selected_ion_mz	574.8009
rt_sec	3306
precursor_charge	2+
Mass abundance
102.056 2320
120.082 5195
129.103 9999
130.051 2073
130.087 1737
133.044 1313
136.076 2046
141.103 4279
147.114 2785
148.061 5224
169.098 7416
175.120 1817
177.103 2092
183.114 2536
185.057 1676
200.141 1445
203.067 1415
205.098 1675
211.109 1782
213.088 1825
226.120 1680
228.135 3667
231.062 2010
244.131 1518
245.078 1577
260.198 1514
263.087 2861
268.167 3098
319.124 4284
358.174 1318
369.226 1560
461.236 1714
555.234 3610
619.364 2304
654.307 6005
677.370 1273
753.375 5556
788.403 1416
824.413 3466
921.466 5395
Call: LNPAVVYC[Carbamidomethyl]GR
Match confidence: 0.99
Molecular formula: C50H81N15O14S | Monoisotopic mass: 1147.5808 Da | Mass error: +5.6 ppm | Backbone bonds with an ion: 6 of 9 | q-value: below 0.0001 | Source protein: DUF1776-domain-containing protein (CAALFM_CR06620WA, A0A1D8PT92) | Species: Candida albicans | Measured neutral mass: 1147.587 Da | Residues whose order the peaks leave open: L1-N2, Y7-G9
Labelled peaks: 654.31: y5 | 753.38: y6 | 921.47: y8 | 228.14: b2 | 555.23: y4 | 824.41: y7 | 268.17: internal PAV | 136.08: immonium Y | 175.12: y1 | 211.11: b2-17 | 461.24: y8^2 | 200.14: a2 | 133.04: immonium C(cam)

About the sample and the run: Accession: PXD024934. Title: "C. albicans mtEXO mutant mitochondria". The sample was taken from Candida albicans. Sample details: material: isolated mitochondria; extract: FASP trypsin digest. The protein sample was treated with trypsin for digestion. Data were collected with HCD fragmentation on LTQ Orbitrap Elite.